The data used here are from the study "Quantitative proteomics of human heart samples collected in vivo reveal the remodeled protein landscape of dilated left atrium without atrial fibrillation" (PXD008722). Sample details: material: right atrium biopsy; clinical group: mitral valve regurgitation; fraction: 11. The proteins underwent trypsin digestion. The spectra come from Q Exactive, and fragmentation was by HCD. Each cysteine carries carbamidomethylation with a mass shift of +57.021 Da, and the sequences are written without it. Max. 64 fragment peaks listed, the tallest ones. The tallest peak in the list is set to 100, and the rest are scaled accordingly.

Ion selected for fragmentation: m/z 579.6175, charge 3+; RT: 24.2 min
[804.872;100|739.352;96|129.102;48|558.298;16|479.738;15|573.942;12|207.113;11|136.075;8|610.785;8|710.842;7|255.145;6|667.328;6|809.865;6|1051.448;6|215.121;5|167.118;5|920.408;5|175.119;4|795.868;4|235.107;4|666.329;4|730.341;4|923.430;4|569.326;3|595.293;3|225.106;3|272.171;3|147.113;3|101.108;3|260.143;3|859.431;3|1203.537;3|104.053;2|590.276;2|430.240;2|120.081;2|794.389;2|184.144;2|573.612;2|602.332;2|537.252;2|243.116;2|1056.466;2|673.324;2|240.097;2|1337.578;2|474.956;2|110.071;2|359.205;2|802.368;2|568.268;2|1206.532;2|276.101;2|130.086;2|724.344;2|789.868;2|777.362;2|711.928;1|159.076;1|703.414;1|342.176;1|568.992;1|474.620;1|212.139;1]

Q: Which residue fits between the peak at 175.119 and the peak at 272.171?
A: gap=97.052; residue=proline (P); residue mass=97.053

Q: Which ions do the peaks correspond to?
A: {"175.119": "y1+ +R", "272.171": "y2+ +P", "359.205": "y3+ +S", "430.240": "y4+ +A", "558.298": "y5+ +Q", "673.324": "y6+ +D", "802.368": "y7+ +E", "479.738": "y8++ +R", "537.252": "y9++ +D", "610.785": "y10++ +F", "667.328": "y11++ +I", "710.842": "y12++ +S", "739.352": "y13++ +G", "804.872": "y14++ +M", "260.143": "b2+ +KM", "590.276": "b10++", "255.145": "y2-NH3+", "342.176": "y3-NH3+", "207.113": "y4-NH3++", "1056.466": "y9-NH3+", "1203.537": "y10-NH3+", "730.341": "y13-H2O++", "795.868": "y14-H2O++", "243.116": "b2-NH3+", "101.108": "a1+", "573.612": "prec-H2O+++", "573.942": "prec-NH3+++", "159.076": "internal AS", "276.101": "internal MGS", "104.053": "imm M", "120.081": "imm F"}

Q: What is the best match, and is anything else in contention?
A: KMGSIFDREDQASPR (0.99)

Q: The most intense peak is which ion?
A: At m/z 804.872 the ion is y14++, which denotes the last 14 residues (MGSIFDREDQASPR), charge 2+.

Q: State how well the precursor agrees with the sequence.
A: Calc. m/z 579.6177, error -0.3 ppm.